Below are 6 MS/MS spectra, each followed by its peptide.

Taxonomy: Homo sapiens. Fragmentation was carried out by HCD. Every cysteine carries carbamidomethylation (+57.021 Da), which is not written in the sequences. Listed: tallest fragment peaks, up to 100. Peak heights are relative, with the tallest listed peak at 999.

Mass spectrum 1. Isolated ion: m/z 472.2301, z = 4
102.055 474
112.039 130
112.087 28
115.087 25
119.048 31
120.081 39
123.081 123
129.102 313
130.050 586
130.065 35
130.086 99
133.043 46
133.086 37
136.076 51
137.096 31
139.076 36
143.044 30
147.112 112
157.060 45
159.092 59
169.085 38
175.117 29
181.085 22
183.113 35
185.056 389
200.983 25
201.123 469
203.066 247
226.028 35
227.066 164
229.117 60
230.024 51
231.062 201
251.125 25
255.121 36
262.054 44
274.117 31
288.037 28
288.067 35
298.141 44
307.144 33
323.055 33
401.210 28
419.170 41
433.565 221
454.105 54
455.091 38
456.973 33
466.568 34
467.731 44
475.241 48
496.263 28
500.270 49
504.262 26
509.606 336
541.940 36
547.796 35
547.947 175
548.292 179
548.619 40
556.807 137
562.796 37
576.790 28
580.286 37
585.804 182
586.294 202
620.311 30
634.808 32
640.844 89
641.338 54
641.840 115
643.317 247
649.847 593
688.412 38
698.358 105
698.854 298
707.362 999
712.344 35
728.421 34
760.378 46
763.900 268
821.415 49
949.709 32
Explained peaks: 707.362 is y11++ | 649.847 is y10++ | 130.050 is b1+ | 102.055 is a1+ | 201.123 is internal DI-CO | 509.606 is y12+++ | 129.102 is y1-H2O+ | 698.854 is y11-NH3++ | 763.900 is y12++ | 203.066 is internal DD-CO | 433.565 is y10+++ | 586.294 is y14+++ | 231.062 is internal DD | 548.292 is y9-NH3++ | 547.947 is y13+++ | 227.066 is b2-H2O+ | 556.807 is y9++ | 147.112 is y1+ | 698.358 is y11-H2O++ | 130.086 is y1-NH3+ | 640.844 is y10-H2O++ | 229.117 is internal DI | 159.092 is imm(W) | 641.338 is y10-NH3++ | 821.415 is y13++ | 500.270 is y8++ | 133.043 is imm(C(cam)) | 467.731 is p-H2O++++ | 712.344 is b11++ | 547.796 is y9-H2O++ | 307.144 is y2+ | 112.087 is imm(R-NH3)
First choice: (+42.01)-SDDIDWLRSHRGVCK
Match confidence: confident
Modified residues: acetylation on the N-terminus
Mass error: +0.6 ppm
Cleavages seen: 10 of 14
Source protein: A-kinase anchor protein 4 (AKAP4, Q5JQC9)
Species: Homo sapiens

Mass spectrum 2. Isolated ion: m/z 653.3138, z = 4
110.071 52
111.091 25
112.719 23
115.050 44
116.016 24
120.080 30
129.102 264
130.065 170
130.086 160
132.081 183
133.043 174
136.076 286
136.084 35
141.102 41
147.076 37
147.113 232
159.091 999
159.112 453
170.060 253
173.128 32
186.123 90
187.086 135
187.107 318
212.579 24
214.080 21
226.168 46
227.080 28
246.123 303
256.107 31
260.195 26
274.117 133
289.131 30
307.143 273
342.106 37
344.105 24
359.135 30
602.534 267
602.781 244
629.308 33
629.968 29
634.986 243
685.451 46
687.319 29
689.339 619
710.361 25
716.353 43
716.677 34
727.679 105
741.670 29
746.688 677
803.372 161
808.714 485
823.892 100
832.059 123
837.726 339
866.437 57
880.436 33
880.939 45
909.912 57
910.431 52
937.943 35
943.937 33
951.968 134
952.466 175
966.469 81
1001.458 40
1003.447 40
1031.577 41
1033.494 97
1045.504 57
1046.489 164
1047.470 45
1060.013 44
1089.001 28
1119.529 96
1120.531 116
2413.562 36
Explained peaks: 159.091 is imm(W) | 746.688 is y19+++ | 689.339 is y17+++ | 808.714 is y20+++ | 159.112 is a2+ | 837.726 is y21+++ | 187.107 is b2+ | 246.123 is internal SW-CO | 136.076 is imm(Y) | 307.143 is y2+ | 129.102 is y1-H2O+ | 634.986 is y16+++ | 147.113 is y1+ | 952.466 is y16++ 13C | 133.043 is imm(C(cam)) | 130.086 is y1-NH3+ | 951.968 is y16++ | 274.117 is internal SW | 727.679 is y18+++ | 1119.529 is y19++ | 256.107 is internal SW-H2O | 359.135 is internal WGD | 289.131 is y2-H2O+
First choice: VSWGDYPCARPNRPGVYTNLCK
Match confidence: fairly confident
Modified residues: only the fixed ones
Mass error: -0.2 ppm
Cleavages seen: 8 of 21
Source protein: Kallikrein-5 (KLK5, Q9Y337)
Species: Homo sapiens

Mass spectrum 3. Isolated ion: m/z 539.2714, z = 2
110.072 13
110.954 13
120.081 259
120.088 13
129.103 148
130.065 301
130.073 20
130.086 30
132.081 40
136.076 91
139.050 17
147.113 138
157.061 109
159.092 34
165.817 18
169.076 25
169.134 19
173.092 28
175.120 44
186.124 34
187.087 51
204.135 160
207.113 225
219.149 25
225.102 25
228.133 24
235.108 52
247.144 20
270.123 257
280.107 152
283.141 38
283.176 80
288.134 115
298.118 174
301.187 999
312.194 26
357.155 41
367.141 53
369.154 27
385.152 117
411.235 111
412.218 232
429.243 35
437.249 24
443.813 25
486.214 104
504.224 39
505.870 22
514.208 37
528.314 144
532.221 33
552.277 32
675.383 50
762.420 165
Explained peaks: 301.187 is y3+ | 120.081 is imm(F) | 412.218 is y4-NH3+ | 207.113 is internal SF-CO | 298.118 is b2-H2O+ | 762.420 is y7+ | 204.135 is y2+ | 129.103 is y1-H2O+ | 528.314 is y5+ | 147.113 is y1+ | 385.152 is b3-H2O+ | 288.134 is a2+ | 411.235 is y4-H2O+ | 283.176 is y3-H2O+ | 235.108 is internal SF | 675.383 is y6+ | 283.141 is internal QPG | 429.243 is y4+ | 159.092 is imm(W) | 186.124 is y2-H2O+ | 532.221 is b4-H2O+ | 130.086 is y1-NH3+ | 219.149 is internal FV-CO | 228.133 is internal VQ | 247.144 is internal FV
First choice: EWSFVQPGK
Match confidence: confident
Modified residues: none
Mass error: -0.8 ppm
Cleavages seen: 7 of 8
Source protein: V-set and immunoglobulin domain-containing protein 2 (VSIG2, Q96IQ7)
Species: Homo sapiens

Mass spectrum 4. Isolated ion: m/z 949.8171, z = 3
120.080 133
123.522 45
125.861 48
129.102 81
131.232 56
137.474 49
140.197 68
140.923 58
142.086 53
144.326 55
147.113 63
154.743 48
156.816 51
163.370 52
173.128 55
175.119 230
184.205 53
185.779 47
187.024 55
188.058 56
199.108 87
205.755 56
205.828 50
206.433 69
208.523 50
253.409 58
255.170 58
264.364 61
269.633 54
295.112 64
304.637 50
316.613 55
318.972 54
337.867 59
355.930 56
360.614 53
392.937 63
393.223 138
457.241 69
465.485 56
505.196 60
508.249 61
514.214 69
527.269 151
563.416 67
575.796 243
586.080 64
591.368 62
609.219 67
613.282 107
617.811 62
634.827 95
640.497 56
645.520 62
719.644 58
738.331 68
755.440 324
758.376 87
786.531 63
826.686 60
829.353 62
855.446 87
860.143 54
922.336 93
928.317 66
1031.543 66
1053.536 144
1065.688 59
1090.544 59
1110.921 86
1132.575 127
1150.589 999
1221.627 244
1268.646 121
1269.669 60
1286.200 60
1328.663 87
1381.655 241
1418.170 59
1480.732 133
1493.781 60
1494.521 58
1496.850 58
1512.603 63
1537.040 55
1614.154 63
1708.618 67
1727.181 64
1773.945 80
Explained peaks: 1150.589 is y10+ | 755.440 is b8+ | 1221.627 is y11+ | 575.796 is y10++ | 1381.655 is y12+ | 175.119 is y1+ | 527.269 is y9++ | 1053.536 is y9+ | 393.223 is y3+ | 1480.732 is y13+ | 120.080 is imm(F) | 1132.575 is y10-H2O+ | 1268.646 is b13+ | 613.282 is internal PADTEV | 634.827 is b13++ | 199.108 is internal PT | 1328.663 is b26-NH3++ | 457.241 is b5+ | 514.214 is internal PADTE | 508.249 is y4+
First choice: GTLNAAKVPADTEVVCAPPTAYIDFAR
Match confidence: fairly confident
Modified residues: only the fixed ones
Mass error: +0.8 ppm
Cleavages seen: 11 of 26
Source protein: Triosephosphate isomerase (TPI1, P60174)
Species: Homo sapiens

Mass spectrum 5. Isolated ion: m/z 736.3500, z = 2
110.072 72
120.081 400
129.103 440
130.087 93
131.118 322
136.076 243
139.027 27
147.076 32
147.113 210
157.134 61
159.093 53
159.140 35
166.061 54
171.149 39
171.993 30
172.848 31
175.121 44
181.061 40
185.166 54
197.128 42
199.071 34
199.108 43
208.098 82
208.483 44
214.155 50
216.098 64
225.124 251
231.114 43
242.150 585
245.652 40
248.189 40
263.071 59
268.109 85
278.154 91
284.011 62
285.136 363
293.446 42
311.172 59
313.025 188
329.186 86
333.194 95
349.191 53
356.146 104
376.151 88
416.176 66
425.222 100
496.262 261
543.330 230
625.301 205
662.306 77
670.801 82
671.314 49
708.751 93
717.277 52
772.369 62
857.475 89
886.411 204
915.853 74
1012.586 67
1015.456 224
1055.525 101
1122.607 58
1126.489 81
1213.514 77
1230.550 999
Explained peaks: 1230.550 is y10+ | 242.150 is b2+ | 129.103 is y1-H2O+ | 120.081 is imm(F) | 496.262 is y4+ | 225.124 is b2-NH3+ | 1015.456 is y8+ | 147.113 is y1+ | 625.301 is y5+ | 886.411 is y7+ | 425.222 is y3+ | 130.087 is y1-NH3+ | 278.154 is y2+ | 670.801 is y11-H2O++ | 1126.489 is y9-NH3+ | 1213.514 is y10-NH3+ | 216.098 is internal QS | 772.369 is y6+ | 311.172 is b3-H2O+ | 214.155 is a2+
First choice: LQSQENFEAFMK
Match confidence: confident
Modified residues: none
Mass error: +2.8 ppm
Cleavages seen: 9 of 11
Source protein: Fatty acid-binding protein, liver (FABP1, P07148)
Species: Homo sapiens

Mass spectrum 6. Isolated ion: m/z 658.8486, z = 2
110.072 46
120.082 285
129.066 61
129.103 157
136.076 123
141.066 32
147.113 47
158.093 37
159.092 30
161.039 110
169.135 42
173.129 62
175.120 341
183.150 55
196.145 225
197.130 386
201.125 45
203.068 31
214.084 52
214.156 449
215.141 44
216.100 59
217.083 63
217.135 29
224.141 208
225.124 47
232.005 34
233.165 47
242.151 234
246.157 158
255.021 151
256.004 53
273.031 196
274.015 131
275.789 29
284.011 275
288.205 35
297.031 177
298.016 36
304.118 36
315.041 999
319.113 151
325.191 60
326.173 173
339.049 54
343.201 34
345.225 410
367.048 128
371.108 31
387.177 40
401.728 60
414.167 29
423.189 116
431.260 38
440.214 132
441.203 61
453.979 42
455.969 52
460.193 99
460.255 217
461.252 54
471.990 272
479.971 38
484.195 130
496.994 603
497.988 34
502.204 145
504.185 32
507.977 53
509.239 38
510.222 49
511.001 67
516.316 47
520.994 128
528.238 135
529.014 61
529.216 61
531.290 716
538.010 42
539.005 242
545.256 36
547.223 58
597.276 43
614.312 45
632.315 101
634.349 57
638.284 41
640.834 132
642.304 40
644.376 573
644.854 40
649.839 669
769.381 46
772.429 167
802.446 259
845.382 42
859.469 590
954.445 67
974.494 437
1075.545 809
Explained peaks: 1075.545 is y10+ | 531.290 is y5+ | 649.839 is p-H2O++ | 859.469 is y8+ | 644.376 is y6+ | 214.156 is a2+ | 974.494 is y9+ | 345.225 is y3+ | 197.130 is internal LT-H2O | 175.120 is y1+ | 242.151 is b2+ | 460.255 is y4+ | 224.141 is b2-H2O+ | 326.173 is b3-NH3+ | 772.429 is y7+ | 246.157 is y2+ | 528.238 is b5-NH3+ | 440.214 is b4-H2O+ | 217.083 is internal TD | 441.203 is b4-NH3+ | 325.191 is b3-H2O+ | 216.100 is internal SQ | 225.124 is b2-NH3+ | 769.381 is b7-NH3+ | 215.141 is internal LT | 158.093 is y1-NH3+ | 304.118 is internal TDS | 545.256 is b5+ | 343.201 is b3+ | 203.068 is internal DS
First choice: QLTDSQIADVAR
Match confidence: confident
Modified residues: none
Mass error: +7.2 ppm
Cleavages seen: 10 of 11
Source protein: U5 small nuclear ribonucleoprotein 200 kDa helicase (SNRNP200, O75643)
Species: Homo sapiens